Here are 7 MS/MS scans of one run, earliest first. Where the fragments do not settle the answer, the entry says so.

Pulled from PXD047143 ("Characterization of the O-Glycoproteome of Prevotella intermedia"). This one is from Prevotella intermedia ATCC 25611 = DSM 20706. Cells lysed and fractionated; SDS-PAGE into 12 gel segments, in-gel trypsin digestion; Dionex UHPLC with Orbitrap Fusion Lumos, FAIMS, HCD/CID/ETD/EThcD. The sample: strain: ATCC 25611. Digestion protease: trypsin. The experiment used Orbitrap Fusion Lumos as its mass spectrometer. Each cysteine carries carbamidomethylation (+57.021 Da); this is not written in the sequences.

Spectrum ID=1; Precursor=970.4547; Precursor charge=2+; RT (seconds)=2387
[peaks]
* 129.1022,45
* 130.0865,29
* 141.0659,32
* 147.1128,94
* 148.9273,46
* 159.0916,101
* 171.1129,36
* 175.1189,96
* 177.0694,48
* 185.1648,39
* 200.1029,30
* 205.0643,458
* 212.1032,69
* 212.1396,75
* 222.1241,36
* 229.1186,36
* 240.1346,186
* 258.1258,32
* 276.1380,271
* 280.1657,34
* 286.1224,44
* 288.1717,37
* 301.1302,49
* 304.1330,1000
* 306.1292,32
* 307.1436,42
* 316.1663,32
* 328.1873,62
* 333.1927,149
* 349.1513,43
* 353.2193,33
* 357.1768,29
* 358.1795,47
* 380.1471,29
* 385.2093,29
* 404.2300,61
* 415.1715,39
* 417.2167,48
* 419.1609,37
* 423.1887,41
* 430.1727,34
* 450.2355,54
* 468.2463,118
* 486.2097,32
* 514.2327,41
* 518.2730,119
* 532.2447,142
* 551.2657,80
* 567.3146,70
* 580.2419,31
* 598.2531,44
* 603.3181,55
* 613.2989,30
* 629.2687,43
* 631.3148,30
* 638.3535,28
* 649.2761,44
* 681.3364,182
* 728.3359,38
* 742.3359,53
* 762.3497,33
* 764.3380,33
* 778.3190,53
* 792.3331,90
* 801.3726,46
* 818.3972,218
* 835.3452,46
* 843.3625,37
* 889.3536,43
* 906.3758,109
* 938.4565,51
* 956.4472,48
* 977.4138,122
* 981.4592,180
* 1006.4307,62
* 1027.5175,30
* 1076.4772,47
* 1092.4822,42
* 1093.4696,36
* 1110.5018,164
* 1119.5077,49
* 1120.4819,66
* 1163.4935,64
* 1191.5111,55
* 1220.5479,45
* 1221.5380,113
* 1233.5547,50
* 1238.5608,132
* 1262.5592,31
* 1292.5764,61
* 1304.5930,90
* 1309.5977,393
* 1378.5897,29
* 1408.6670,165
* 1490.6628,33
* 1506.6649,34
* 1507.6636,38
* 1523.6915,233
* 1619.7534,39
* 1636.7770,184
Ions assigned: y1 +K at 147.1128 | y2 +W at 333.1927 | y3 +A at 404.2300 | y4 +N at 518.2730 | y5 +Y at 681.3364 | y6 +H at 818.3972 | y7 +Y at 981.4592 | y8 +E at 1110.5018 | y9 +Q at 1238.5608 | y10 +A at 1309.5977 | y11 +V at 1408.6670 | y12 +D at 1523.6915 | y12^2 at 762.3497 | y13 +L at 1636.7770 | b2 +M[+15.9949]G at 205.0643 | b3 +V at 304.1330 | b4 +L at 417.2167 | b5 +D at 532.2447 | b6 +V at 631.3148 | y1-H2O at 129.1022 | y1-NH3 at 130.0865 | y2-NH3 at 316.1663 | y6-NH3 at 801.3726 | y8-H2O at 1092.4822 | y8-NH3 at 1093.4696 | y9-H2O at 1220.5479 | y9-NH3 at 1221.5380 | y10-NH3 at 1292.5764 | y12-NH3 at 1506.6649 | y13-NH3 at 1619.7534 | b2-CH4SO at 141.0659 | b3-CH4SO at 240.1346 | b3-H2O at 286.1224 | b4-CH4SO at 353.2193 | b5-CH4SO at 468.2463 | b5-H2O at 514.2327 | b6-CH4SO at 567.3146 | b6-H2O at 613.2989 | b7-CH4SO at 638.3535 | a2 at 177.0694 | a3 at 276.1380 | a6 at 603.3181 | p-CH4SO^2 at 938.4565 | internal-VA at 171.1129 | internal-AQ at 200.1029 | internal-LD at 229.1186 | internal-AW at 258.1258 | internal-YH at 301.1302 | internal-VLD at 328.1873 | internal-YNA at 349.1513 | internal-GVLD at 385.2093 | internal-HYN at 415.1715 | internal-EYH at 430.1727 | internal-HYNA at 486.2097 | imm(W) at 159.0916 | y12-NH3 13C at 1507.6636
Interpretation: M[+15.9949]GVLDVAQEYHYNAWK
Estimated confidence: secure, 99%
Modifications: oxidation on M1 | Formula: C88H126N22O26S

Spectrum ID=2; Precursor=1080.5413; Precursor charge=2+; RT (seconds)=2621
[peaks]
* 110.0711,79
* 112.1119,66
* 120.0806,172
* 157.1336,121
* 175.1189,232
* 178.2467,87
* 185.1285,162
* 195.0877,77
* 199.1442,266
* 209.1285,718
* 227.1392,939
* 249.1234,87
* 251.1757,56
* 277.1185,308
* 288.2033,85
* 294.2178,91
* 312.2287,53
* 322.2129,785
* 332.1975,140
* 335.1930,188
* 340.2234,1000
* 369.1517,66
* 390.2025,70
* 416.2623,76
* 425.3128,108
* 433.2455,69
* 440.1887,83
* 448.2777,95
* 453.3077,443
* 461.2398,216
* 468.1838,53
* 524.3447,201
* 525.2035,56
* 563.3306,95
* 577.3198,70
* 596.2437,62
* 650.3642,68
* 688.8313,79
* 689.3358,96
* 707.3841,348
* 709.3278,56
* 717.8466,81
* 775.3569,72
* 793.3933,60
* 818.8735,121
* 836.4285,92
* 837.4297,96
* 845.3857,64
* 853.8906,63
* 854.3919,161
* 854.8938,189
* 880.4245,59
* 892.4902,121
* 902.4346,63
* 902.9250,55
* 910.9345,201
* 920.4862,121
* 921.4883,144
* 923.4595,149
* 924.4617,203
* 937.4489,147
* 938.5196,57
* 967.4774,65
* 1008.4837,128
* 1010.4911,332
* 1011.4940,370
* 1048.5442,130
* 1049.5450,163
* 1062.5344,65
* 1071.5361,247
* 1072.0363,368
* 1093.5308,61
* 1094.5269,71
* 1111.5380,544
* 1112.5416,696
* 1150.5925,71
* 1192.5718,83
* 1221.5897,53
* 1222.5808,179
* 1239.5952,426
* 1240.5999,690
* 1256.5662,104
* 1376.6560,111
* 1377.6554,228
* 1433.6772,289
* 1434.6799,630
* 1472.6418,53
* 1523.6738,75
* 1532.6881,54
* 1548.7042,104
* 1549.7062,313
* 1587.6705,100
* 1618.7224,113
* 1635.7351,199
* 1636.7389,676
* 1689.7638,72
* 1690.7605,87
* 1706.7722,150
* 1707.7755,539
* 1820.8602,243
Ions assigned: y1 +R at 175.1189 | y2 +I at 288.2033 | y3 +Q at 416.2623 | y4 +F at 563.3306 | y5 +S at 650.3642 | y6 +G at 707.3841 | y7 +E at 836.4285 | y8 +S at 923.4595 | y9 +S at 1010.4911 | y10 +T at 1111.5380 | y11 +Q at 1239.5952 | y12 +H at 1376.6560 | y12^2 at 688.8313 | y13 +G at 1433.6772 | y14 +D at 1548.7042 | y15 +S at 1635.7351 | y16 +A at 1706.7722 | y16^2 at 853.8906 | b9 at 921.4883 | b10 +Q at 1049.5450 | b11 +T at 1150.5925 | y10-H2O at 1093.5308 | y11-H2O at 1221.5897 | y11-NH3 at 1222.5808 | y15-NH3 at 1618.7224 | y16-NH3^2 at 845.3857 | p-H2O^2 at 1071.5361 | imm(H) at 110.0711 | imm(F) at 120.0806 | y12^2 13C at 689.3358 | y7 13C at 837.4297 | y9 13C at 1011.4940 | p-H2O^2 13C at 1072.0363 | y10-H2O 13C at 1094.5269 | y10 13C at 1112.5416
Interpretation: INILASDGHQTSSEGSFQIR
Estimated confidence: secure, 99%
Modifications: none | Formula: C91H146N28O33
Looks chimeric with: AIFEIDSETM[+15.9949]AGSSEEISTK [z=2] - b2 at 185.1285 | b3 at 332.1975 | y3 at 335.1930 | y4 at 448.2777 | b4 at 461.2398 | y5 at 577.3198 | y7 at 793.3933 | y8 at 880.4245 | y9 at 937.4489 | y10 at 1008.4837 | y12 at 1256.5662 | y14 at 1472.6418 | y15 at 1587.6705

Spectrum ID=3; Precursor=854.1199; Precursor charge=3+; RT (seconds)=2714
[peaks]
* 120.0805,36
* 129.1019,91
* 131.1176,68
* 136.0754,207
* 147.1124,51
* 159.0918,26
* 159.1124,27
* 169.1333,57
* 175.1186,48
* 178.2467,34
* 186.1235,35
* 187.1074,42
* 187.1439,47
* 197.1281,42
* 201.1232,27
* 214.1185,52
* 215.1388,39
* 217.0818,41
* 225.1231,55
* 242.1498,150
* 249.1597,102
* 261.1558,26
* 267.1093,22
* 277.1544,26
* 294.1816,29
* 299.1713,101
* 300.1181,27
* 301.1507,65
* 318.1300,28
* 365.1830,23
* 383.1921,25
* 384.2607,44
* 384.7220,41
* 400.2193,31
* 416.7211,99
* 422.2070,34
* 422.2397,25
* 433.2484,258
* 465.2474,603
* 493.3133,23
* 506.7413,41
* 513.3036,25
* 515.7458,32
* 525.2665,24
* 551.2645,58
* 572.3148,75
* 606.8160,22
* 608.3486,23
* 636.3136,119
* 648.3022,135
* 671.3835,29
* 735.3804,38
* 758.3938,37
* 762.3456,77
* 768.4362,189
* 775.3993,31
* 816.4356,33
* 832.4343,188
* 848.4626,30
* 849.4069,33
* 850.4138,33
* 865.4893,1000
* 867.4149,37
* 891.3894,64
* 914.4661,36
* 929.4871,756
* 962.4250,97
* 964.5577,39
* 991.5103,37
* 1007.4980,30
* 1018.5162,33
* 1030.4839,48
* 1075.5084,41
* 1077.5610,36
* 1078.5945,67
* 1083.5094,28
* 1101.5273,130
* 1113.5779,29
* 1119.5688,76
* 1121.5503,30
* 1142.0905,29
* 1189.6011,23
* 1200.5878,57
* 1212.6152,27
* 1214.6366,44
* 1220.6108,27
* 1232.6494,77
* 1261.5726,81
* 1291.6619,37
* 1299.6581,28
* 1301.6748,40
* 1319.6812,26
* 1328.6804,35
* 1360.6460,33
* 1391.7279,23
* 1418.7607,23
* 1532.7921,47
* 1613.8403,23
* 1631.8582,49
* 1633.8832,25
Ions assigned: y1 +R at 175.1186 | y6 at 636.3136 | y7 +V at 735.3804 | y8 +P at 832.4343 | y8^2 at 416.7211 | y9 +P at 929.4871 | y9^2 at 465.2474 | b2 +LQ at 242.1498 | b3 +G at 299.1713 | b5 +LT at 513.3036 | b7 +FD at 775.3993 | b9 +KD at 1018.5162 | b10 +T at 1119.5688 | b11 +I at 1232.6494 | b12 +S at 1319.6812 | b13 +V at 1418.7607 | b14 +N at 1532.7921 | b15 +V at 1631.8582 | b15^2 at 816.4356 | y6-CH4SO at 572.3148 | y7-CH4SO at 671.3835 | y8-CH4SO at 768.4362 | y8-CH4SO^2 at 384.7220 | y9-CH4SO at 865.4893 | y9-CH4SO^2 at 433.2484 | y10-CH4SO at 964.5577 | y11-CH4SO at 1078.5945 | b2-NH3 at 225.1231 | b11-H2O at 1214.6366 | b12-H2O at 1301.6748 | b14-NH3^2 at 758.3938 | b15-H2O at 1613.8403 | internal-VPP at 294.1816 | internal-SVN at 301.1507 | internal-QGLT at 400.2193 | internal-PPVGA at 422.2397 | imm(F) at 120.0805
Interpretation: LQGLTFDKDTISVNVPPVGAVSM[+15.9949]R
Estimated confidence: secure, 99%
Modifications: oxidation on M23 | Formula: C112H186N30O36S
Looks chimeric with: SETISTQDMQLNTGWYVFGTKR [z=3] - b2 at 217.0818 | b3 at 318.1300 | y5 at 608.3486 | y9 at 1113.5779 | y11 at 1328.6804

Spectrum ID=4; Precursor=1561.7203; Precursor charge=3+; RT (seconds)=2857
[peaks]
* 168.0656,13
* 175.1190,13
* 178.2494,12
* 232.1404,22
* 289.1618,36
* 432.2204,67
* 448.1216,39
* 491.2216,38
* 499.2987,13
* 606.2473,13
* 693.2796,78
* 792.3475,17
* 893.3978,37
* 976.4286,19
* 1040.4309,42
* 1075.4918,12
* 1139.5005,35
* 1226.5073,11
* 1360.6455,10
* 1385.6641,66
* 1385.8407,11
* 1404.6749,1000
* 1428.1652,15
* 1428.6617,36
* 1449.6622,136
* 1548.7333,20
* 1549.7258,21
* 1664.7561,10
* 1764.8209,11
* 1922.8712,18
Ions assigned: y1 +R at 175.1190 | y4 +EGA at 432.2204 | y24^2 at 1404.6749
Interpretation: M[+15.9949]YALDIEPEGFDADYEPEVYINQKEM[+15.9949]EKLEGTQETIEGAR
Estimated confidence: uncertain, 60%

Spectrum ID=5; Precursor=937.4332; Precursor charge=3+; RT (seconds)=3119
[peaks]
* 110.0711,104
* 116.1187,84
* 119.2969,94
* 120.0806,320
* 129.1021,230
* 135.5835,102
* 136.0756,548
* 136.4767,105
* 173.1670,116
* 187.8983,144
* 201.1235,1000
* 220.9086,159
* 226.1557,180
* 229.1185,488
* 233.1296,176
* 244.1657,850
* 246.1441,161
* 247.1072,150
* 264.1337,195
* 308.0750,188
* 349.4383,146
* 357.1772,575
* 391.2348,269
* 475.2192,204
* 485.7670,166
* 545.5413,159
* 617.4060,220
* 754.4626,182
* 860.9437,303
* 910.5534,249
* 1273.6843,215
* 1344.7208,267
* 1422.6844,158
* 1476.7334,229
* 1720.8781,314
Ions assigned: y2 +PK at 244.1657 | y3 +F at 391.2348 | y5 +IL at 617.4060 | y6 +H at 754.4626 | y8 +GV at 910.5534 | y11 +SFE at 1273.6843 | y12 +A at 1344.7208 | b2 +DL at 229.1185 | b3 +Q at 357.1772 | y1-H2O at 129.1021 | y2-H2O at 226.1557 | a2 at 201.1235 | internal-CM[+15.9949] at 308.0750 | imm(H) at 110.0711 | imm(F) at 120.0806 | imm(Y) at 136.0756
Interpretation: DLQYYCM[+15.9949]TPYDASFEGVHILFPK
Estimated confidence: probable, 90%
Modifications: oxidation on M7 | Formula: C130H184N28O38S2

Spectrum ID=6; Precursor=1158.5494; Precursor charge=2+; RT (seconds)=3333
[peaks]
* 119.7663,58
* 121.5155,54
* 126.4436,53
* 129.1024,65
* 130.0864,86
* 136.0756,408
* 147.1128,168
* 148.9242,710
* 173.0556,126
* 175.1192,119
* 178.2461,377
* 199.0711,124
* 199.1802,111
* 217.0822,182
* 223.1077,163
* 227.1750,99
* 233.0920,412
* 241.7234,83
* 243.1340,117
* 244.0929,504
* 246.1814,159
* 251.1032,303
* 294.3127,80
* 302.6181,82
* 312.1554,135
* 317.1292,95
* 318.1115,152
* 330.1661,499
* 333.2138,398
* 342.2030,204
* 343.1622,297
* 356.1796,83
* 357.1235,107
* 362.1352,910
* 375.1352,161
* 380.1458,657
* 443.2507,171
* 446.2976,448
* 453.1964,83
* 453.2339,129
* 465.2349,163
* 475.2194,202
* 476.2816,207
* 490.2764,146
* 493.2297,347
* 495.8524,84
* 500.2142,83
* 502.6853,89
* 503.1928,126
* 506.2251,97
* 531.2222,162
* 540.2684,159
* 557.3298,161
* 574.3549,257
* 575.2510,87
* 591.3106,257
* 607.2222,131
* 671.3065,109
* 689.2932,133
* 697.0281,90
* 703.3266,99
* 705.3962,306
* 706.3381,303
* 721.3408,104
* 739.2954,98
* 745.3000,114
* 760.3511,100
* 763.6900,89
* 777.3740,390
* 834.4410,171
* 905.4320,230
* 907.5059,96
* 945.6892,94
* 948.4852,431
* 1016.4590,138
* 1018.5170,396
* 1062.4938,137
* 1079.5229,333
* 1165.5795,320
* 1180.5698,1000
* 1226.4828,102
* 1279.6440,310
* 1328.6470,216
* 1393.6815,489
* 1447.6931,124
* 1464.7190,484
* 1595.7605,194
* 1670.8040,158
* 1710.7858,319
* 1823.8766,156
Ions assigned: y1 +K at 147.1128 | y2 +V at 246.1814 | y3 +S at 333.2138 | y4 +L at 446.2976 | y5 +Q at 574.3549 | y6 +M at 705.3962 | y7 +E at 834.4410 | y8 +N at 948.4852 | y9 +M at 1079.5229 | y10 +T at 1180.5698 | y11 +V at 1279.6440 | y12 +N at 1393.6815 | y13 +A at 1464.7190 | y14 +M at 1595.7605 | y15 +D at 1710.7858 | y16 +L at 1823.8766 | b2 +YS at 251.1032 | b3 +E at 380.1458 | b4 +L at 493.2297 | b6 +LD at 721.3408 | y1-H2O at 129.1024 | y1-NH3 at 130.0864 | y5-NH3 at 557.3298 | y9-NH3 at 1062.4938 | y13-NH3 at 1447.6931 | b2-H2O at 233.0920 | b3-H2O at 362.1352 | b4-H2O at 475.2194 | b6-H2O at 703.3266 | a2 at 223.1077 | a4 at 465.2349 | internal-SE-H2O at 199.0711 | internal-LL-CO at 199.1802 | internal-SE at 217.0822 | internal-LL at 227.1750 | internal-EL at 243.1340 | internal-NE at 244.0929 | internal-SEL-H2O at 312.1554 | internal-MAN at 317.1292 | internal-DMA at 318.1115 | internal-SEL at 330.1661 | internal-LLD at 342.2030 | internal-MNE-H2O at 357.1235 | internal-MNE at 375.1352 | internal-SELL at 443.2507 | internal-NEMQ at 503.1928 | imm(Y) at 136.0756
Interpretation: YSELLDMANVTMNEMQLSVK
Estimated confidence: secure, 99%
Modifications: none | Formula: C98H162N24O34S3

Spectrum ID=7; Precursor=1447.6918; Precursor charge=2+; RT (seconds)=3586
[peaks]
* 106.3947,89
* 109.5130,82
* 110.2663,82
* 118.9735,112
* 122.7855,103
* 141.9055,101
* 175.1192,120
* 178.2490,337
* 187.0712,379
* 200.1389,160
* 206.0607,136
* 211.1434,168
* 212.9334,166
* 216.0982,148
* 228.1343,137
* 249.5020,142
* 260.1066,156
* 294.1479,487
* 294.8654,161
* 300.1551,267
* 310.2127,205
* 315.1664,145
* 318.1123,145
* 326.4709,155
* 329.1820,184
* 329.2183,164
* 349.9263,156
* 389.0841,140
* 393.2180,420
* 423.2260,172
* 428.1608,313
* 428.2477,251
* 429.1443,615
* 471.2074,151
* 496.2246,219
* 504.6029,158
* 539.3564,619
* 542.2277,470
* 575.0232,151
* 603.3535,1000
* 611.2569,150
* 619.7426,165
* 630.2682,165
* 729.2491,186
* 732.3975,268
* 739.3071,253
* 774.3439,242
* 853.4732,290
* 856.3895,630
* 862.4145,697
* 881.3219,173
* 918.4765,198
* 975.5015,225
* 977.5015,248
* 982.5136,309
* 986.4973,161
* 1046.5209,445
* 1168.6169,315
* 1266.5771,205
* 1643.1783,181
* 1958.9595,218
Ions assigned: y2 +M[+15.9949]K at 294.1479 | y3 +V at 393.2180 | y5 +PI at 603.3535 | y6 +E at 732.3975 | y9 +EGQ at 1046.5209 | b2 +QM at 260.1066 | b7 at 774.3439 | b9 +VL at 986.4973 | y3-CH4SO at 329.2183 | y5-CH4SO at 539.3564 | y8-CH4SO at 853.4732 | y11-CH4SO at 1168.6169 | b4-H2O at 428.1608 | b4-NH3 at 429.1443 | b5-NH3 at 542.2277 | b8-NH3 at 856.3895 | internal-GEL at 300.1551 | internal-PIV at 310.2127 | internal-SQV at 315.1664 | internal-MGE at 318.1123 | internal-LSQ at 329.1820 | internal-LSQV at 428.2477
Interpretation: QMGELSQVLADIDDFSVEGQEPIVM[+15.9949]K
Estimated confidence: probable, 90%
Modifications: oxidation on M25 | Formula: C124H200N30O45S2